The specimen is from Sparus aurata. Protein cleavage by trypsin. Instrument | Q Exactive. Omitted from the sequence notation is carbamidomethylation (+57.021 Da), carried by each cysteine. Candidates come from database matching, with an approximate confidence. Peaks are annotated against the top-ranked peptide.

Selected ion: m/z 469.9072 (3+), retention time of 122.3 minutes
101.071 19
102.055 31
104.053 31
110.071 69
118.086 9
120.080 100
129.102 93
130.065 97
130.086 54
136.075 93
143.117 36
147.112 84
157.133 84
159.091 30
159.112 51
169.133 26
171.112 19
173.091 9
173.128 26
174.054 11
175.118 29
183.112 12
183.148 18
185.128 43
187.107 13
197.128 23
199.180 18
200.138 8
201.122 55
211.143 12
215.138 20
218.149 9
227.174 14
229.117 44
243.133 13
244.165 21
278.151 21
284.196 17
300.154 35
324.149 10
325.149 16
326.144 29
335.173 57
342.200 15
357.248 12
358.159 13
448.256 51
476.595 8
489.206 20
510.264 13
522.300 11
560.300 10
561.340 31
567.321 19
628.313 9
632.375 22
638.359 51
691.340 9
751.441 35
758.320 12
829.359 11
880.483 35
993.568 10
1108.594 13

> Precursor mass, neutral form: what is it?
1406.700 Da, where the mass equals 3 times (m/z − 1.00728).

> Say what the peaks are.
129.10  y1-H2O
136.08  imm(Y)
147.11  y1
110.07  imm(H)
335.17  y3
130.09  y1-NH3
448.26  y4
561.34  y5
104.05  imm(M)
159.09  imm(W)
326.14  b3
632.38  y6
278.15  y2
489.21  b4
284.20  LLG internal
758.32  b6-H2O
829.36  b7-H2O

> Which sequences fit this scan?
STHYWTALLGMK, 99%